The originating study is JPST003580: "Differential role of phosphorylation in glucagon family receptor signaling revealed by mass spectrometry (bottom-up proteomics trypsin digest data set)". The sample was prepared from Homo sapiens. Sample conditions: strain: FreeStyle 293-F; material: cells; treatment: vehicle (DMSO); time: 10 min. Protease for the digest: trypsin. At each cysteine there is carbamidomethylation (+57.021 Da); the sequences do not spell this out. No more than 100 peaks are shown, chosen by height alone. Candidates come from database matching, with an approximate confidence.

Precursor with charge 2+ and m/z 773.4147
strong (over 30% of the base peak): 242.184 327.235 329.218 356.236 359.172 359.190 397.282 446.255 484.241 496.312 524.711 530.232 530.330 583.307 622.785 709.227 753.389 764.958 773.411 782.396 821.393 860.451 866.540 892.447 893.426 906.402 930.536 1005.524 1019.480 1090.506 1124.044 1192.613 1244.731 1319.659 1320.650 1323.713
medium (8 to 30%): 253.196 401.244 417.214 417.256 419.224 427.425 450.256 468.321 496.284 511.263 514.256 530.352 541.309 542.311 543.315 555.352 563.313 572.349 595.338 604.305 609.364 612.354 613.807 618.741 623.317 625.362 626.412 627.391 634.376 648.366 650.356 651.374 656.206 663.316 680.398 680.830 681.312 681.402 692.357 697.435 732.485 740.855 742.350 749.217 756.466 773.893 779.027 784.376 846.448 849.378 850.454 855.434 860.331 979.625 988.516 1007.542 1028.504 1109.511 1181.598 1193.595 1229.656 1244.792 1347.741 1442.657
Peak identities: 563.313 y5 | 692.357 y6 +E | 821.393 y7 +E | 892.447 y8 +A | 1005.524 y9 +L | 1319.659 y12 +GAW | 541.309 b5 | 623.317 y11-17^2
Best hit: ILGAWLAEETSSLR - 0.90
Modified residues: none
Formula: C69H112N18O22
Monoisotopic mass: 1544.8199 Da
Error: -3.2 ppm
Cleavages seen: 6 of 13
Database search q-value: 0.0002
Observed mass: 1544.815 Da
Order taken from the database: G3-W5, T10-R14